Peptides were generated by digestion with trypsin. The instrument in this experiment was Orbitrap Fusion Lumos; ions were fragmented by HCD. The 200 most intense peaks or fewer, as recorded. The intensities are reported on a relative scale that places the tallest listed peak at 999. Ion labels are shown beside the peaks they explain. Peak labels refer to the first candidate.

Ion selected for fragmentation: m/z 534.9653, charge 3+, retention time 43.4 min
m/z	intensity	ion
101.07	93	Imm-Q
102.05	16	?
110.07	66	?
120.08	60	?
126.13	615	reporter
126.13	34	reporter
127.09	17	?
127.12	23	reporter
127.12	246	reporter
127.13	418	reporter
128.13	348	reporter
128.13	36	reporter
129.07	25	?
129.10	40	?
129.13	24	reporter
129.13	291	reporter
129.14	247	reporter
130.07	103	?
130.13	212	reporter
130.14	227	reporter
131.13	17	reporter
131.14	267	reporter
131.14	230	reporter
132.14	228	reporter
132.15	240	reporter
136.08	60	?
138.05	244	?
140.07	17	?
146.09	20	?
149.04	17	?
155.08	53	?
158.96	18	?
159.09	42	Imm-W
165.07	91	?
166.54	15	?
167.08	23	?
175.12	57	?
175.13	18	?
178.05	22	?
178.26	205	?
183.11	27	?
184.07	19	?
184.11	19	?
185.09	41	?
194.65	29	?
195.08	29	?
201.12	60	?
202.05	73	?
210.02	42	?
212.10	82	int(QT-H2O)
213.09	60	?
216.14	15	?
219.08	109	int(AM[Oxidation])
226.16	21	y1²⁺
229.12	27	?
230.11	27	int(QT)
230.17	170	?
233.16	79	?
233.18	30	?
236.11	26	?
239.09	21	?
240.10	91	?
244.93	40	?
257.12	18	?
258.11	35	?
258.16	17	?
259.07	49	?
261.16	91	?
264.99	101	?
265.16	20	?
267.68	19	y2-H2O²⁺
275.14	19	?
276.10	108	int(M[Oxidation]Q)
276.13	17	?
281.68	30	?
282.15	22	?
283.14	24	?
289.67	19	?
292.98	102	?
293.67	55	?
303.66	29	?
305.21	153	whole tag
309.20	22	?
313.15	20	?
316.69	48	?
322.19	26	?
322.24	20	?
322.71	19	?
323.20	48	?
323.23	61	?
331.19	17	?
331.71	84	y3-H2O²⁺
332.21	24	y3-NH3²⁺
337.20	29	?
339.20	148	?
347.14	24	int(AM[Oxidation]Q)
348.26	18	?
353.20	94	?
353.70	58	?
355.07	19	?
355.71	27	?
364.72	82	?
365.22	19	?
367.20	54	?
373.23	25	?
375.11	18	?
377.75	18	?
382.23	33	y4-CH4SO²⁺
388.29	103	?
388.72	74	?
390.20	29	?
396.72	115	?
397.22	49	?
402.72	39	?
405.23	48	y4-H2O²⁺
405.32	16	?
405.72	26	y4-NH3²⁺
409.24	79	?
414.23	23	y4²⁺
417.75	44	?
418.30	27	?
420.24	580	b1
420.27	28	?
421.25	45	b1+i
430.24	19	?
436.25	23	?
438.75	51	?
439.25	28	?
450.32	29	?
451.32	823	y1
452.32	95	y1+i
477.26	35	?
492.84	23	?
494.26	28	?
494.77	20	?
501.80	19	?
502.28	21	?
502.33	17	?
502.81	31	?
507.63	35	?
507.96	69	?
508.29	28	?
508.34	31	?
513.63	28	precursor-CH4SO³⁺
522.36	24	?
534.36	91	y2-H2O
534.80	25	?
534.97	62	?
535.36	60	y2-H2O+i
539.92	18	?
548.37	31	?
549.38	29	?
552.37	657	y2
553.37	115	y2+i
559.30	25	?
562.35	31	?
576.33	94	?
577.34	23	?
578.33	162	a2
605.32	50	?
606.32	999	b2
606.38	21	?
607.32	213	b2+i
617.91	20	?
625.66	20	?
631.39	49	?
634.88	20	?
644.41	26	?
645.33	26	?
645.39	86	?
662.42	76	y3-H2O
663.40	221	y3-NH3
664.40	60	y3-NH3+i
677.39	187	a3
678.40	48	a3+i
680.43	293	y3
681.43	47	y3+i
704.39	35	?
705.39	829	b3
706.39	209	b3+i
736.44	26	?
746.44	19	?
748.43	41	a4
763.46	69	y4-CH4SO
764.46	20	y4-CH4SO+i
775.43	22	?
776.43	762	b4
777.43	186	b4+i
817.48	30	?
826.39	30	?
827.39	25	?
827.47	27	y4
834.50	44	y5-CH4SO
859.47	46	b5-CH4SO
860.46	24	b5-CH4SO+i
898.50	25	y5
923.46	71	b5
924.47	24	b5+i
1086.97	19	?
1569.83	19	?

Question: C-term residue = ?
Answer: Lysine, written K.

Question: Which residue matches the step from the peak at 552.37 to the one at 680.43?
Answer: The gap is 128.06, which matches glutamine (Q), residue mass 128.06.

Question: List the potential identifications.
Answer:
1. [TMTpro]-DWVAM[Oxidation]QTK[TMTpro], probability 99%

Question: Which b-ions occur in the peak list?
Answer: b1, b2, b3, b4 and b5.

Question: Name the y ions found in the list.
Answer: y1, y2, y3, y4 and y5.